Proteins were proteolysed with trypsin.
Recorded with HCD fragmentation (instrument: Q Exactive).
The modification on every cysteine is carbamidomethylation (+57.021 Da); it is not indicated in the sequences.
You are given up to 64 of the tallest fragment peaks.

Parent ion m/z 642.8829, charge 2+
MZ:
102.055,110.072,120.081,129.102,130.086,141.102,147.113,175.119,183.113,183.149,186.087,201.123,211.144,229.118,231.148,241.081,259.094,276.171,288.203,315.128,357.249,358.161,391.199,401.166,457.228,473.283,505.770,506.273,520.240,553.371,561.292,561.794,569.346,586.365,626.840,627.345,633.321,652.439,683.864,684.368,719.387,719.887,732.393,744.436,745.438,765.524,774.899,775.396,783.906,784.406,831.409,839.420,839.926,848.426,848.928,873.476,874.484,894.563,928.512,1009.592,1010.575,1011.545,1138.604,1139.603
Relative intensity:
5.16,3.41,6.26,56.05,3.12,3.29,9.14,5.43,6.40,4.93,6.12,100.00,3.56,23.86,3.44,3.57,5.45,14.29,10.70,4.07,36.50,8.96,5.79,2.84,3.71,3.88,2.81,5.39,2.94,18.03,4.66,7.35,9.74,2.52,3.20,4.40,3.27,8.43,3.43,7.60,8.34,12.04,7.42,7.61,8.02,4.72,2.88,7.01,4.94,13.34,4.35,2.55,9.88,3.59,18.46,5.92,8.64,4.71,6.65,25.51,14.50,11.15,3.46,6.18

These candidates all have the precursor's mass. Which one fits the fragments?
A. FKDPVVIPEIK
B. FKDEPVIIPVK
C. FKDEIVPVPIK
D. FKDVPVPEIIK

Selected: C, FKDEIVPVPIK. b and y ions matched to peaks: 6 for A, 8 for B, 14 for C and 6 for D.

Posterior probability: 0.99
Fragment annotation: [(102.06, "imm(E)"), (120.08, "imm(F)"), (129.10, "y1-H2O"), (130.09, "y1-NH3"), (147.11, "y1"), (276.17, "b2"), (357.25, "y3"), (391.20, "b3"), (457.23, "int. DEIV"), (520.24, "b4"), (553.37, "y5"), (569.35, "y10++"), (633.32, "b5"), (652.44, "y6"), (732.39, "b6"), (765.52, "y7"), (894.56, "y8"), (928.51, "b8"), (1009.59, "y9")]
Likely also present: DLEEANIQHEGTLANLR (3+, m/z 641.66): y1 175.12, b2 229.12, y2 288.20, b3 358.16, y4 473.28, y5 586.37, y7 744.44, y8 873.48